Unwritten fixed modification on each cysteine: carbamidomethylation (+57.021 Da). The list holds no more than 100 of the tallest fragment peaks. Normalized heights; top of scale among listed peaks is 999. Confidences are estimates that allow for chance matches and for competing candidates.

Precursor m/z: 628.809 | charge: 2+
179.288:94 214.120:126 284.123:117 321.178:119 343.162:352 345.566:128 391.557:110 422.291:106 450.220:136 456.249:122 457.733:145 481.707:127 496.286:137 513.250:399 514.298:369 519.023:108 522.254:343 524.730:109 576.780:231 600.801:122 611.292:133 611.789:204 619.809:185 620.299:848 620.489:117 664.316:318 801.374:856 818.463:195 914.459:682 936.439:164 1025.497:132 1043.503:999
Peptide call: NVEIHDVESSK - firm, 99%
Modified residues: none
Molecular formula: C52H85N15O21
Theoretical neutral mass: 1255.6044 Da
Explained intensity: 71%
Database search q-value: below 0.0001
Observed mass: 1255.603 Da
Residues whose order the peaks leave open: N1-V2, D6-V7, S9-K11
Explained peaks:
b2 214.12
y3 321.18
b3 343.16
y4 450.22
b4 456.25
y8^2+ 457.73
y9-18^2+ 513.25
y9^2+ 522.25
p-18^2+ 619.81
p-17^2+ 620.30
y6 664.32
y7 801.37
y8 914.46
b8 936.44
y9-18 1025.50
y9 1043.50

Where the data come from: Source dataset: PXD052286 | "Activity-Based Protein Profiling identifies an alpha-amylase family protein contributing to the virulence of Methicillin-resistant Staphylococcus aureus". Taxon: Staphylococcus aureus. The sample: strain: USA300 JE2; material: cells; medium: tryptic soy agar with 100 mM MgCl2; time: 24 h growth; extract: streptavidin enrichment of probe-labelled proteins. The digest was prepared with trypsin. Fragment spectra were generated by CID and measured on LTQ Orbitrap.